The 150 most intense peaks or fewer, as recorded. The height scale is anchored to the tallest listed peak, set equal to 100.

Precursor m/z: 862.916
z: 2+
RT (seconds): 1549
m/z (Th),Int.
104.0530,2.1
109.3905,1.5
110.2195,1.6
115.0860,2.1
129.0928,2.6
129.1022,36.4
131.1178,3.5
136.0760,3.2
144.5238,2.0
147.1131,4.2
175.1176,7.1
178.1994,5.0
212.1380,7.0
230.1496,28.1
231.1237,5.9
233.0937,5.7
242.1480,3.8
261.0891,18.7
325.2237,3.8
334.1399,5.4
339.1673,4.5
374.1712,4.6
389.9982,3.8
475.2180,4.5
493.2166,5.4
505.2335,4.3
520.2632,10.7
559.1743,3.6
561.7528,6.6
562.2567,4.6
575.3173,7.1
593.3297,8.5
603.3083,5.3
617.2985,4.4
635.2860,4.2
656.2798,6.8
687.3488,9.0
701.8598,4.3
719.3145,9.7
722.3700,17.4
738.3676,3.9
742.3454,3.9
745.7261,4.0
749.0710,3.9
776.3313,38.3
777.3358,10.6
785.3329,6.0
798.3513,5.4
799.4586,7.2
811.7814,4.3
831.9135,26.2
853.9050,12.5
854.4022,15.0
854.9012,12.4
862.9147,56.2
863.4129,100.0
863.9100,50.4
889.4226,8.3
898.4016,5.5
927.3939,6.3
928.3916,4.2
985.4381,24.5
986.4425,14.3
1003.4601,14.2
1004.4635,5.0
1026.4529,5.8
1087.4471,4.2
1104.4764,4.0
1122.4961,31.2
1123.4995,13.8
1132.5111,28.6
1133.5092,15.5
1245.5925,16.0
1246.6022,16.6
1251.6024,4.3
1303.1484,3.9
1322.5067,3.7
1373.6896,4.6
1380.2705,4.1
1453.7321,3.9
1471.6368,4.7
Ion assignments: 175.12 is y1 +R, 493.22 is y4 +SAC(cam), 719.31 is y6 +PE, 776.33 is y7 +G, 889.42 is y8 +L, 1003.46 is y9 +N, 1132.51 is y10 +E, 1245.59 is y11 +I, 1373.69 is y12 +K, 687.35 is y12^2, 593.33 is b5, 722.37 is b6 +E, 985.44 is y9-18, 233.09 is b2-18, 334.14 is b3-18, 575.32 is b5-18, 853.91 is precursor-18^2, 854.40 is precursor-17^2, 862.91 is precursor^2, 212.14 is TK-18 internal, 230.15 is TK internal, 136.08 is imm. Y, 777.34 is y7 iso1, 854.90 is precursor-17^2 iso1, 863.41 is precursor^2 iso1, 863.91 is precursor^2 iso2, 986.44 is y9-18 iso1, 1004.46 is y9 iso1, 1133.51 is y10 iso1, 1246.60 is y11 iso1
Top candidate: YSTKIENLGPESAC(cam)R
Estimated confidence: 99%
Molecular formula: C72H117N21O26S | Calculated mass: 1723.8199 Da | Order not shown by the fragments: Y1-T3, P10-E11, S12-C14

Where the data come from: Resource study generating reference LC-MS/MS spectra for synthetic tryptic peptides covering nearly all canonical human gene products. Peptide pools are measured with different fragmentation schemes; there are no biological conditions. Experimental condition: run type: standard. Fragmentation | HCD. The sample consists of synthetic peptides.